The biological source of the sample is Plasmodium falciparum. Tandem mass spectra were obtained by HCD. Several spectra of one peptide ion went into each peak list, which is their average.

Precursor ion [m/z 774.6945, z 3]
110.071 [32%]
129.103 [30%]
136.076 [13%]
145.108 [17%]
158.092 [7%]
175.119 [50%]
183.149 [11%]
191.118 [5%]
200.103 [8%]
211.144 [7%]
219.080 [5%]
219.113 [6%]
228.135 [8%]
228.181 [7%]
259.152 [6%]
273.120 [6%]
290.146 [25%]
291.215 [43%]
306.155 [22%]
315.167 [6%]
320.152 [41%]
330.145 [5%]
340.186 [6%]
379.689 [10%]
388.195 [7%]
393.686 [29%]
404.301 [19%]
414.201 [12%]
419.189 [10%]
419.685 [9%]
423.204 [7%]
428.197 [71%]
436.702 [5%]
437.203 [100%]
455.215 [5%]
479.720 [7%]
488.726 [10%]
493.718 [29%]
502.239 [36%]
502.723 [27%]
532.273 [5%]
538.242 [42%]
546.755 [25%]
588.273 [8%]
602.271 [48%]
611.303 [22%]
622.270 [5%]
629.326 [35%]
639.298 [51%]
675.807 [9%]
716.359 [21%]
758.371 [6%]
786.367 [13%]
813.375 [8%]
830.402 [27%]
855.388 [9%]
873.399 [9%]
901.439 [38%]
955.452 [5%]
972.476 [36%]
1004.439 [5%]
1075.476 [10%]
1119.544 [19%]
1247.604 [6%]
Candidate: (itraq4)-NENHFSMAQFAANSPIEDR
Confidence in the match: very high, 99%
Other contenders: nothing close
Modifications: an iTRAQ 4-plex tag on the N-terminus
Elemental formula: C96[13C]3H148N29[15N]O33S
Theoretical neutral mass: 2321.0617 Da
Share of listed intensity explained: 80%
Bond coverage: 18 of 18
Stretches of unproven order: none
Matched peaks:
  175.119 y1
  290.146 y2
  419.189 y3
  532.273 y4
  629.326 y5
  315.167 y5++
  716.359 y6
  830.402 y7
  901.439 y8
  972.476 y9
  1119.544 y10
  1247.604 y11
  259.152 b1
  388.195 b2
  502.239 b3
  639.298 b4
  320.152 b4++
  786.367 b5
  393.686 b5++
  873.399 b6
  437.203 b6++
  1004.439 b7
  502.723 b7++
  1075.476 b8
  538.242 b8++
  602.271 b9++
  675.807 b10++
  158.092 y1-NH3
  273.120 y2-NH3
  813.375 y7-NH3
  955.452 y9-NH3
  622.270 b4-NH3
  855.388 b6-H2O
  428.197 b6-H2O++
  493.718 b7-H2O++
  611.303 a4
  758.371 a5
  183.149 internal PI-CO
  191.118 internal FA-CO
  200.103 internal AQ
  211.144 internal PI
  219.080 internal SM
  219.113 internal FA
  340.186 internal PIE
  455.215 internal PIED
  110.071 H immonium
  145.108 tag ion